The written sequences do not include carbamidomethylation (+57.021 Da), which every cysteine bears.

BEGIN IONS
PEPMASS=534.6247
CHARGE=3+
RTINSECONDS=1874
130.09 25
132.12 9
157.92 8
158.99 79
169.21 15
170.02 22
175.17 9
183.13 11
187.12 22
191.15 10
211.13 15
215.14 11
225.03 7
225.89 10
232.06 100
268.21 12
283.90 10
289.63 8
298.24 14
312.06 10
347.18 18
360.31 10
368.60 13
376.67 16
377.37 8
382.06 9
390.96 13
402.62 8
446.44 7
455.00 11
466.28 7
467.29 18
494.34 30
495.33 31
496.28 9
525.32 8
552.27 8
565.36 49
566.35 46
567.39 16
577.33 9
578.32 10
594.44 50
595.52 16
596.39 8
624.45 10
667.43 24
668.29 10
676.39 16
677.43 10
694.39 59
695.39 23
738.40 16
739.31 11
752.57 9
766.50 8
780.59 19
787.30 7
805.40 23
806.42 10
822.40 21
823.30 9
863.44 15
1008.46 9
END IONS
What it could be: {"KRPIVWQEAFDGR": "99%"}
Mods: none
Molecular formula: C73H112N22O19
Precursor mass error: +3.0 ppm
Bonds covered: 9 of 12
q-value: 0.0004
Source protein: Beta-hexosaminidase subunit beta (HEXB, Q29548)
Protein positions: 374-386
Species: Sus scrofa
Measured neutral mass: 1600.852 Da
Residues the ladder does not order: K1-I4
Fragment assignments: 175.17 = y1, 232.06 = y2, 347.18 = y3, 494.34 = y4, 565.36 = y5, 694.39 = y6, 822.40 = y7, 1008.46 = y8, 495.33 = b4, 594.44 = b5, 780.59 = b6, 390.96 = b6 2+, 455.00 = b7 2+, 215.14 = y2-NH3, 805.40 = y7-NH3, 268.21 = b2-NH3, 158.99 = immonium W, 496.28 = b4 isotope, 595.52 = b5 isotope, 695.39 = y6 isotope, 806.42 = y7-NH3 isotope, 823.30 = y7 isotope

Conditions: Source organism: Sus scrofa domesticus. Sample details: strain: Yorkshire; material: seminal plasma extracellular vesicles; extract: ultracentrifugation-isolated vesicles, urea lysis, FASP trypsin digest. Cleavage enzyme: trypsin. How were the spectra acquired? On Orbitrap Fusion, using HCD. Expect fragment mass errors of up to 0.5 m/z.